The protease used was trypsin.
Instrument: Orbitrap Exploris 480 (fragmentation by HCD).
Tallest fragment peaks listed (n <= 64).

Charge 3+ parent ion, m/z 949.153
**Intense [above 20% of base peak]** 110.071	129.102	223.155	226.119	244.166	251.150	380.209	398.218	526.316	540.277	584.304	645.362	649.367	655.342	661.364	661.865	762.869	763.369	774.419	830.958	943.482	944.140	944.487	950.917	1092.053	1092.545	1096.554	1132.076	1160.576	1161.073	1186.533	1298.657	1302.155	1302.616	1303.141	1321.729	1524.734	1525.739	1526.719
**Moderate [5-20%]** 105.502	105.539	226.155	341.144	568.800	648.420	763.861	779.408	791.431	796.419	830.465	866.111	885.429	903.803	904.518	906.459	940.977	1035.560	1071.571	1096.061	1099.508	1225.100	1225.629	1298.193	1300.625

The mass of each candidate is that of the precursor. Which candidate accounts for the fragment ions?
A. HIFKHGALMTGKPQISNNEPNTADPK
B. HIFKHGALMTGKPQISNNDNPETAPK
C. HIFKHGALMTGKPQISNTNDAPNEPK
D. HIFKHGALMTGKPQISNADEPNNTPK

C, sequence HIFKHGALMTGKPQISNTNDAPNEPK. Matches (b and y ions) = 17 for A, 17 for B, 20 for C and 17 for D.

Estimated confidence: 99%
Fragment ions:
imm(H): 110.071
y1-H2O: 129.102
a2: 223.155
int(PQ): 226.119
y2-H2O: 226.155
y2: 244.166
b2: 251.150
int(PNE): 341.144
b3-H2O: 380.209
b3: 398.218
b4: 526.316
int(PQISN): 540.277
b10²⁺: 568.800
y5: 584.304
b5-H2O: 645.362
y6: 655.342
b12²⁺: 661.364
b12²⁺ isotope: 661.865
y14²⁺: 762.869
y14²⁺ isotope: 763.369
b7: 791.431
b15²⁺: 830.465
b8: 904.518
p-NH3³⁺: 943.482
b9: 1035.560
y21²⁺: 1092.053
y21²⁺ isotope: 1092.545
b20²⁺: 1096.061
b20²⁺ isotope: 1096.554
y10: 1099.508
y22²⁺: 1160.576
y22²⁺ isotope: 1161.073
y11: 1186.533
b12: 1321.729
y14: 1524.734
y14 isotope: 1525.739